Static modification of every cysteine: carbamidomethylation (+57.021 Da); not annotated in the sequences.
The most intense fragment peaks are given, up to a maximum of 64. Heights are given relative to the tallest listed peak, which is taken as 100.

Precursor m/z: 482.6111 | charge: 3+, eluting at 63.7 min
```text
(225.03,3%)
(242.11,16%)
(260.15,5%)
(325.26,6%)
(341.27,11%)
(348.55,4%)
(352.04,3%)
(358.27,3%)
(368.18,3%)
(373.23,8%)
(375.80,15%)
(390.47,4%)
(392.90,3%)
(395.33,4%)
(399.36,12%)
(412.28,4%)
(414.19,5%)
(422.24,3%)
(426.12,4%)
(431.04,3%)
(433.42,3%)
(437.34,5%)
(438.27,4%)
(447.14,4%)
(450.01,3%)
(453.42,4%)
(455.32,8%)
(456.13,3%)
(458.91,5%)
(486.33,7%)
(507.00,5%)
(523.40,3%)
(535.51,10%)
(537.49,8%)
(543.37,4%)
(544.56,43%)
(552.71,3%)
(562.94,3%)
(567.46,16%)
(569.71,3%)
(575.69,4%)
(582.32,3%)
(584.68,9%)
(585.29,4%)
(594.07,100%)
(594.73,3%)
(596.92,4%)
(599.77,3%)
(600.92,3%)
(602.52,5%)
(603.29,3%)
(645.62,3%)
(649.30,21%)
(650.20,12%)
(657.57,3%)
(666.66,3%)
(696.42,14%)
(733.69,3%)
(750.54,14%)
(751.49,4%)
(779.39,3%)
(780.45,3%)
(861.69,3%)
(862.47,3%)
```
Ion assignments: 260.15 y2, 373.23 y3, 486.33 y4, 649.30 y5, 750.54 y6, 375.80 y6^2, 242.11 b2, 341.27 b3, 567.46 b5, 696.42 b6, 399.36 b7^2, 537.49 b9^2, 594.07 b10^2, 544.56 y9-H2O^2, 751.49 y6 iso1
Interpretation: IQVPEETYLILK
ID confidence: 99%
Runners-up: n/a
Modified residues: none; Calculated monoisotopic mass: 1444.8177 Da; Precursor error: -4.3 ppm; Matched intensity: 60%; Bond coverage: 8 of 11; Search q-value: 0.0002

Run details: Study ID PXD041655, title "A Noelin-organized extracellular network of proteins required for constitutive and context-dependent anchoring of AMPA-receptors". The study covers Mus musculus and Rattus norvegicus. Conditions of this sample: method: Orbitrap Elite, nanoLC-MS/MS, CID top-10, positive; genotype: wild type; treatment: affinity purification with anti-GluA1-4 antibody mix. The protein sample was treated with trypsin for digestion. The fragmentation method was CID. Expect fragment mass errors of up to 0.5 m/z.